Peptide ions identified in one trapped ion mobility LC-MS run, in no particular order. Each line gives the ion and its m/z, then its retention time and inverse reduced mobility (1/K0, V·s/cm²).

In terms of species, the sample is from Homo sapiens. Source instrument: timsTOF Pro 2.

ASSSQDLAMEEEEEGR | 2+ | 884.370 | 43.3 min | 1.075
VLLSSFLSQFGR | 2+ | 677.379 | 93.4 min | 0.966
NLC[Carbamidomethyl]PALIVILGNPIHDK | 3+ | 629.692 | 89.1 min | 0.956
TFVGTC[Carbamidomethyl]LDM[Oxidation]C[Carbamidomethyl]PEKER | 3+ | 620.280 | 48.4 min | 0.914
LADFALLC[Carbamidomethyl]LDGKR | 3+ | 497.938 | 75.7 min | 0.860
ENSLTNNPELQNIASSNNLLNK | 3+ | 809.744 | 76.3 min | 1.013
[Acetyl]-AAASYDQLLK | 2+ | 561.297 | 72.7 min | 0.941
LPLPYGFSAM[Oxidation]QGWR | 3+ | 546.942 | 80.8 min | 0.843
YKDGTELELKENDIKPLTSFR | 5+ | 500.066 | 63.4 min | 0.885
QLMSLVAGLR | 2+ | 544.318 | 74.6 min | 0.871
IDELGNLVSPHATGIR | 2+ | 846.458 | 64.6 min | 1.147
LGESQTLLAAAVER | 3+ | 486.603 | 67.8 min | 0.845
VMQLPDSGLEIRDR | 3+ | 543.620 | 62.1 min | 0.852
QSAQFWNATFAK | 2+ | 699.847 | 65.9 min | 0.992
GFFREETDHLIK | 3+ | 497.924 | 54.2 min | 0.811
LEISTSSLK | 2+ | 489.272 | 52.1 min | 0.859
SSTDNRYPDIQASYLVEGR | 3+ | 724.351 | 63.4 min | 0.909
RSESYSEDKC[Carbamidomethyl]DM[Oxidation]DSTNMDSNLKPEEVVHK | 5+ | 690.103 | 42.1 min | 0.941
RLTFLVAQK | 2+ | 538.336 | 50.6 min | 0.912
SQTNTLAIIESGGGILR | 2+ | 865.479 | 84.6 min | 1.104
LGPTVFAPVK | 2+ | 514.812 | 61.9 min | 0.853
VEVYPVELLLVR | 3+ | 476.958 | 97.0 min | 0.830
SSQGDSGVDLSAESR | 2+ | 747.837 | 38.3 min | 1.008
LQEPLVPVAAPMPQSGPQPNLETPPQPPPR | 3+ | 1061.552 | 82.8 min | 1.096
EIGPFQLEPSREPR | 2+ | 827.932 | 60.6 min | 1.096
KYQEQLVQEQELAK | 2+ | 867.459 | 45.8 min | 1.148
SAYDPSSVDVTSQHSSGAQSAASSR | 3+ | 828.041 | 41.7 min | 0.972
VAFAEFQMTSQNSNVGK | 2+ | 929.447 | 66.4 min | 1.126
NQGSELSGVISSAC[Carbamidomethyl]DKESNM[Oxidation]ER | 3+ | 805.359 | 53.6 min | 0.981
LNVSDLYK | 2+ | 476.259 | 58.9 min | 0.851
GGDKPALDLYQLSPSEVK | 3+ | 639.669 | 69.0 min | 0.933
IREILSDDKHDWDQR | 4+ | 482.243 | 42.8 min | 0.818
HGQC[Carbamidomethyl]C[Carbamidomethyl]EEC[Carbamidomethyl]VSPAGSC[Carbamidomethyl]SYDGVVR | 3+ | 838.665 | 46.3 min | 0.968
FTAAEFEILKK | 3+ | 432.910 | 64.7 min | 0.781
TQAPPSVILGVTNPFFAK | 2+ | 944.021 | 93.3 min | 1.168
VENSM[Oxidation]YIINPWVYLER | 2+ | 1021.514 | 96.9 min | 1.179
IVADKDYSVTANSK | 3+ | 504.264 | 34.3 min | 0.854
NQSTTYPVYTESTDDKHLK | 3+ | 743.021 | 40.3 min | 0.994
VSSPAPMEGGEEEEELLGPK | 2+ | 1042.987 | 67.8 min | 1.199
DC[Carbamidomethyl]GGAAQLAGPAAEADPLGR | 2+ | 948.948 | 67.3 min | 1.126